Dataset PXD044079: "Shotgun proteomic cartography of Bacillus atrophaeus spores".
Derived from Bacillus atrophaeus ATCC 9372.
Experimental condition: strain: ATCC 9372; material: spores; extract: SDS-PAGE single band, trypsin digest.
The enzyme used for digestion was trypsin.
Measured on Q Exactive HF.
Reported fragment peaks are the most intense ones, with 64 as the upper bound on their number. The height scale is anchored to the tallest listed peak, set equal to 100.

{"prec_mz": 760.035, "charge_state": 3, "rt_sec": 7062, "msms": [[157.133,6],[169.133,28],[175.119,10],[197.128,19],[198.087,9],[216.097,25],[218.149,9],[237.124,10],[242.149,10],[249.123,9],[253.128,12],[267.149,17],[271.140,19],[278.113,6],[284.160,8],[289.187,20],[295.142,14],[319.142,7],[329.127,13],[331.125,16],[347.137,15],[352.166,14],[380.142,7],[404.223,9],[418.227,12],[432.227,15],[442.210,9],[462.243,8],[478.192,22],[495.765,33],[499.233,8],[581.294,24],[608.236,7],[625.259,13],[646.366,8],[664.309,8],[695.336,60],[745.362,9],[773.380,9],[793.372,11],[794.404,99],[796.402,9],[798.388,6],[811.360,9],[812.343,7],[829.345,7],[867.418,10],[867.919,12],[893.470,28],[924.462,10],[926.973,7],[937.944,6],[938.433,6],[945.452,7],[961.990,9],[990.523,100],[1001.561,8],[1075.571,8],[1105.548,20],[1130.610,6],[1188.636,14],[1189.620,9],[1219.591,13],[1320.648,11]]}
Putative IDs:
1) AGSMIGFFFTNDPVVNYEAAK (high)
PTMs: none
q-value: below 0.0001
Order not shown by the fragments: A1-S3, I5-F7, A20-K21
Annotated peaks: 169.133 is internal PV-CO; 197.128 is internal PV; 198.087 is b3-H2O; 216.097 is b3; 218.149 is y2; 249.123 is internal FT; 267.149 is internal FF-CO; 278.113 is internal NY; 289.187 is y3; 295.142 is internal FF; 319.142 is a4; 329.127 is b4-H2O; 331.125 is internal TND; 347.137 is b4; 352.166 is internal GFF; 418.227 is y4; 442.210 is b5-H2O; 478.192 is internal FTND; 495.765 is y9^2; 499.233 is b6-H2O; 581.294 is y5; 664.309 is b7; 695.336 is y6; 793.372 is b8-H2O; 794.404 is y7; 893.470 is y8; 990.523 is y9; 1105.548 is y10; 1219.591 is y11; 1320.648 is y12